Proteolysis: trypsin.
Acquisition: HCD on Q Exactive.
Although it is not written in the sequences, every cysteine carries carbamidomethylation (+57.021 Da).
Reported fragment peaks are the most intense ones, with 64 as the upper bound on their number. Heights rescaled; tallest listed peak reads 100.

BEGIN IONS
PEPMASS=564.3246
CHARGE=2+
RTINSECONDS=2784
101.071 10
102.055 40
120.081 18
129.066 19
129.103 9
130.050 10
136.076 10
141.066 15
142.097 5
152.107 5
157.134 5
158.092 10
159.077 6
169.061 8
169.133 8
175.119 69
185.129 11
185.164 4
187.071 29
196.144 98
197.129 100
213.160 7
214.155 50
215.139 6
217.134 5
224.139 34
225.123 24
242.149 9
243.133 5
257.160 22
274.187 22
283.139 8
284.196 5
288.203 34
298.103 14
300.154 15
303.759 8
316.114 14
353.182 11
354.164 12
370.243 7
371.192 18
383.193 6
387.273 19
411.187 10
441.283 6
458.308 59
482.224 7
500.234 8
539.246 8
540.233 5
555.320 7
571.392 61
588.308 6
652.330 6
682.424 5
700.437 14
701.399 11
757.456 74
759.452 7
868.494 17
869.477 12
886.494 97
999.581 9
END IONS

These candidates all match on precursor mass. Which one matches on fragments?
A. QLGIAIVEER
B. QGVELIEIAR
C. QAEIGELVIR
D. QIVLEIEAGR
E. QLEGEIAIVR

Which one? E, QLEGEIAIVR.

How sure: very strong
Explained peaks: 101.07 [a1] | 102.06 [immonium E] | 157.13 [internal-IA-CO] | 158.09 [y1-NH3] | 159.08 [internal-EG-CO] | 169.06 [internal-EG-H2O] | 175.12 [y1] | 185.13 [internal-IA] | 185.16 [internal-IV-CO] | 187.07 [internal-EG] | 213.16 [internal-IV] | 214.16 [a2] | 215.14 [internal-LE-CO] | 224.14 [b2-H2O] | 225.12 [b2-NH3] | 242.15 [b2] | 243.13 [internal-LE] | 257.16 [y2-NH3] | 274.19 [y2] | 284.20 [internal-AIV] | 298.10 [internal-EGE-H2O] | 300.15 [internal-LEG] | 316.11 [internal-EGE] | 353.18 [b3-H2O] | 354.16 [b3-NH3] | 370.24 [y3-NH3] | 371.19 [b3] | 387.27 [y3] | 411.19 [b4-NH3] | 441.28 [y4-NH3] | 458.31 [y4] | 539.25 [b5-H2O] | 540.23 [b5-NH3] | 555.32 [prec-H2O++] | 571.39 [y5] | 652.33 [b6-H2O] | 682.42 [y6-H2O] | 700.44 [y6] | 757.46 [y7] | 868.49 [y8-H2O] | 869.48 [y8-NH3] | 886.49 [y8] | 999.58 [y9]